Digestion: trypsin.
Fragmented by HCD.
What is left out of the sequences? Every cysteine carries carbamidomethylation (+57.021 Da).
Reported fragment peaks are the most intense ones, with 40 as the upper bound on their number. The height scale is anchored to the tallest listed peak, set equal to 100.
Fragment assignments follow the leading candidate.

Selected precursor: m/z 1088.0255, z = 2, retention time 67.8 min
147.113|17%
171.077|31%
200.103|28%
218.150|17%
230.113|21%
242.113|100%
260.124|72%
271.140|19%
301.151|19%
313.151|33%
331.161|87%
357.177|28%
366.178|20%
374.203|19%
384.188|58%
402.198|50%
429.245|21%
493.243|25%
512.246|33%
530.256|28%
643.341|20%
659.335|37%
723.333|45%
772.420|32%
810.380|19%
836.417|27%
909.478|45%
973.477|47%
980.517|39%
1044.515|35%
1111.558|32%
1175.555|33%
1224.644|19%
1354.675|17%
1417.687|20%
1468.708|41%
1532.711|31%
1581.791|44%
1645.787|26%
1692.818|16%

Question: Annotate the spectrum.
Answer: 147.113 y_1, 171.077 b_2-H2O, 200.103 int(AQ), 218.150 y_2, 230.113 int(SAA), 242.113 b_3-H2O, 260.124 b_3, 271.140 int(AAQ), 301.151 int(SAAA), 313.151 b_4-H2O, 331.161 b_4, 357.177 int(QLD), 374.203 a_5, 384.188 b_5-H2O, 402.198 b_5, 429.245 y_4-CH4SO, 493.243 y_4, 512.246 b_6-H2O, 530.256 b_6, 643.341 b_7, 659.335 y_6-CH4SO, 723.333 y_6, 772.420 y_7-CH4SO, 836.417 y_7, 909.478 y_8-CH4SO, 973.477 y_8, 980.517 y_9-CH4SO, 1044.515 y_9, 1111.558 y_10-CH4SO, 1175.555 y_10, 1224.644 y_11-CH4SO, 1417.687 y_12, 1468.708 y_13-CH4SO, 1532.711 y_13, 1581.791 y_14-CH4SO, 1645.787 y_14

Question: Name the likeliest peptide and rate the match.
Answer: TSAAAQLDELMAHLTEM(ox)QAK
Confidence: 0.99